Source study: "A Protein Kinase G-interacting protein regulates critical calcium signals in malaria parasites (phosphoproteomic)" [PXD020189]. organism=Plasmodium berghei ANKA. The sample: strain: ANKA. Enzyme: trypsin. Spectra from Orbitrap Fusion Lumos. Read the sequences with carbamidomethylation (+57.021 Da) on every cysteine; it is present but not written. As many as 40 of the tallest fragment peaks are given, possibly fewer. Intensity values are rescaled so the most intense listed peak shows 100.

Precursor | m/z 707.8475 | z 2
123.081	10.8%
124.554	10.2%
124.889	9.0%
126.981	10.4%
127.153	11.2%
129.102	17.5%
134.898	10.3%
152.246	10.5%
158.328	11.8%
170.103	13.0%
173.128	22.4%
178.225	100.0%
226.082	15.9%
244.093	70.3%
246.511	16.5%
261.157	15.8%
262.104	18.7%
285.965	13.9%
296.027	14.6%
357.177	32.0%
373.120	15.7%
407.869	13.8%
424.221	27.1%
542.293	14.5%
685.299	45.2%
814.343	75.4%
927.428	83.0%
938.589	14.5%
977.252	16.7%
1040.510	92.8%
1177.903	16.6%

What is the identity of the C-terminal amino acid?
K, that is, lysine.

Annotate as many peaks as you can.
y(2) 261.157, y(3) 424.221, y(5) 685.299, y(6) 814.343, y(7) 927.428, y(8) 1040.510, b(3) 262.104, y(1)-H2O 129.102, b(3)-H2O 244.093, b(4)-H2O 357.177

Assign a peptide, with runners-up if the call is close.
SSSILLECTYNK
Match probability: 0.99

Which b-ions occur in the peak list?
b3.

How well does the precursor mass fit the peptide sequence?
The m/z calculates to 707.8478, so the error is -0.4 ppm.

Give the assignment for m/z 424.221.
m/z 424.221: y(3), the last 3 residues (YNK), charge 1+.